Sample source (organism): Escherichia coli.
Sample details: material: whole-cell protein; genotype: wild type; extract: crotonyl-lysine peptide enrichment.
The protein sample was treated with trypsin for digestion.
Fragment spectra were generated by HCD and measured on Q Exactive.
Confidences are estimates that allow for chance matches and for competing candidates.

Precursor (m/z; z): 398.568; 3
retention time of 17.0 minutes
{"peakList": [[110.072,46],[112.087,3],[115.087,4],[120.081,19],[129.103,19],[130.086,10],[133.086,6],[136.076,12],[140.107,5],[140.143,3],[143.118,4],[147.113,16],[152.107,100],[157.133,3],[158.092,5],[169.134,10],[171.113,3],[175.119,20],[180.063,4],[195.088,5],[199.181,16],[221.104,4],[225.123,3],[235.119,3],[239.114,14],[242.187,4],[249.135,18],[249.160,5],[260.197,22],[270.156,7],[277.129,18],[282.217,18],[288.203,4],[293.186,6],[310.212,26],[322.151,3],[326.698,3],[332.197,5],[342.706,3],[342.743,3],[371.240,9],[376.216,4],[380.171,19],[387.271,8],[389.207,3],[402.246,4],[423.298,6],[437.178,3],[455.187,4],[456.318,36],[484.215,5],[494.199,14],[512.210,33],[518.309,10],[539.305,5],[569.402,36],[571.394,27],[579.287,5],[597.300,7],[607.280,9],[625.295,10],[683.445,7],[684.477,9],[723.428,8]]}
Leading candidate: HTTDGLLK(+68.03)LK [near certain, 99%]
Formula: C54H92N14O16
Monoisotopic mass: 1192.6816 Da
Bond coverage: 7 of 9
Taxon: Escherichia coli
Residues the ladder does not order: H1-T2, T3-D4
Ions assigned: 110.07 [imm(H)]; 129.10 [y1-18]; 130.09 [y1-17]; 147.11 [y1]; 221.10 [b2-18]; 239.11 [b2]; 242.19 [y2-18]; 260.20 [y2]; 322.15 [b3-18]; 423.30 [internal-LLK(+68.03)]; 437.18 [b4-18]; 455.19 [b4]; 456.32 [y3]; 484.22 [a5]; 494.20 [b5-18]; 512.21 [b5]; 569.40 [y4]; 597.30 [a6]; 607.28 [b6-18]; 625.30 [b6]